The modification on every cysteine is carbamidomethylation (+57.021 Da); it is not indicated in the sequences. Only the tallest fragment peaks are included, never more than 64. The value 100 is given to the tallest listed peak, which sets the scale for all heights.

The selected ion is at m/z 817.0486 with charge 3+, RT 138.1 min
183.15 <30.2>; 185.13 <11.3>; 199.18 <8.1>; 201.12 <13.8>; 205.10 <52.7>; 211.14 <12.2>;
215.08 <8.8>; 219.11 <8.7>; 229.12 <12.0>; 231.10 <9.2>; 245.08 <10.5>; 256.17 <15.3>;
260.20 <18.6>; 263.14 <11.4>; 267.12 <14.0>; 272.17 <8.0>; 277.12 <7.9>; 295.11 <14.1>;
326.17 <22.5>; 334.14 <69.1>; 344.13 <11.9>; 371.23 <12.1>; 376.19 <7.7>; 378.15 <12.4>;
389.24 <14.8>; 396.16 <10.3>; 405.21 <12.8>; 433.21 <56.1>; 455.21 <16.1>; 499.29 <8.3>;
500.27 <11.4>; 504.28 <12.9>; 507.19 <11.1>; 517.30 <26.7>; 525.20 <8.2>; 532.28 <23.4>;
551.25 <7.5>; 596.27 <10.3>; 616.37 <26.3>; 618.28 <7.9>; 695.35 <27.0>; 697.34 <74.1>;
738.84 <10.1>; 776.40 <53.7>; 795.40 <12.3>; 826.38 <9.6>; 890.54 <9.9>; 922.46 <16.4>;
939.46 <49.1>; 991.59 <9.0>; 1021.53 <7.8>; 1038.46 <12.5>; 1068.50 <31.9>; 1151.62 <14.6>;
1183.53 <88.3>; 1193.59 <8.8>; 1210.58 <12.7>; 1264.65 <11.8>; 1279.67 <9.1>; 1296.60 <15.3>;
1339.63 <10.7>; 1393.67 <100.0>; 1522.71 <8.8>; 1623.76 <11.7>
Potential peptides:
  GFEVVYMTEPIDEYCVQQ[+0.9840]LK	near certain
Modified residues: deamidation on Q18; Formula: C110H165N23O36S2; Monoisotopic mass: 2448.1229 Da; Share of listed intensity explained: 80%; Bond coverage: 16 of 19; Residues the ladder does not order: G1-F2, Y6-M7, L19-K20
Marked peaks: 260.20 [y2] | 389.24 [y3] | 517.30 [y4] | 616.37 [y5] | 776.40 [y6] | 939.46 [y7] | 1068.50 [y8] | 1183.53 [y9] | 1296.60 [y10] | 1393.67 [y11] | 697.34 [y11^2] | 1522.71 [y12] | 1623.76 [y13] | 205.10 [b2] | 334.14 [b3] | 433.21 [b4] | 532.28 [b5] | 826.38 [b7] | 371.23 [y3-H2O] | 499.29 [y4-H2O] | 500.27 [y4-NH3] | 1038.46 [b9-H2O] | 405.21 [a4] | 504.28 [a5] | 183.15 [PI-CO internal] | 201.12 [EV-CO internal] | 211.14 [PI internal] | 229.12 [EV internal] | 231.10 [TE internal] | 245.08 [DE internal] | 263.14 [VY internal] | 267.12 [YM-CO internal] | 277.12 [FE internal] | 295.11 [YM internal] | 326.17 [PID internal] | 376.19 [FEV internal] | 378.15 [YMT-H2O internal] | 396.16 [YMT internal] | 455.21 [EPID internal] | 525.20 [YMTE internal] | 618.28 [PIDEY internal]

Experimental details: Sample origin: Homo sapiens. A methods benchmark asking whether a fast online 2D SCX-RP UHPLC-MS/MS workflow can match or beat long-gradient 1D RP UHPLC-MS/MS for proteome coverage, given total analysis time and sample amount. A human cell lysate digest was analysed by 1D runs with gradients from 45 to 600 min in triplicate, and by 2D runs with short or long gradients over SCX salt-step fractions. Sample details: run type: fraction series; material: cell lysate tryptic digest; method: 2D SCX-RP UHPLC-MS/MS, long gradients; fraction: SCX 20 mM salt step. The protease used was trypsin. MS2 fragmentation method: HCD.